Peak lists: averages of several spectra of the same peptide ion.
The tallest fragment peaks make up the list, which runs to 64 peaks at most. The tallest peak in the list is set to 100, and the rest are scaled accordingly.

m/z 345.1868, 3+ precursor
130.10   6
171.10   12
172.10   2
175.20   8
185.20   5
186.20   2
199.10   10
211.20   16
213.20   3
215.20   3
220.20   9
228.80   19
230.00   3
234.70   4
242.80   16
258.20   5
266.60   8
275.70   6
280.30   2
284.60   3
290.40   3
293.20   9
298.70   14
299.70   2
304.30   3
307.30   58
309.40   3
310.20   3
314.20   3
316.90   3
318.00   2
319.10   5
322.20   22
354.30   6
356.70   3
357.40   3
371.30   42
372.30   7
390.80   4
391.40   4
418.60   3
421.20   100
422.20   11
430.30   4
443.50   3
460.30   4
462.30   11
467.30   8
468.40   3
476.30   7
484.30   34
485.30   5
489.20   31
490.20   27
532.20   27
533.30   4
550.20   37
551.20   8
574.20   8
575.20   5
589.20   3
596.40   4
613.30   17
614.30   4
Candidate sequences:
#1 KNQLEVM[Oxidation]R (confident, 99%)
Modifications: oxidation on M7; Calculated monoisotopic mass: 1032.5386 Da; Intensity explained: 54%; Backbone bonds with an ion: 5 of 7; Protein match: Malate synthase A (aceB, P08997); Position in protein: 387-394
Assigned peaks:
ion	m/z
y1 +R	175.20
y2 +M[Oxidation]	322.20
y3 +V	421.20
y3^2	211.20
y4 +E	550.20
b3 +KNQ	371.30
b4 +L	484.30
b4^2	242.80
b5 +E	613.30
b5^2	307.30
b3 M+1	372.30
y3 M+1	422.20
b4 M+1	485.30
y4 M+1	551.20
b5 M+1	614.30

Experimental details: The sample was prepared from Escherichia coli. Fragmentation | CID. Fragment tolerance: 0.5 m/z.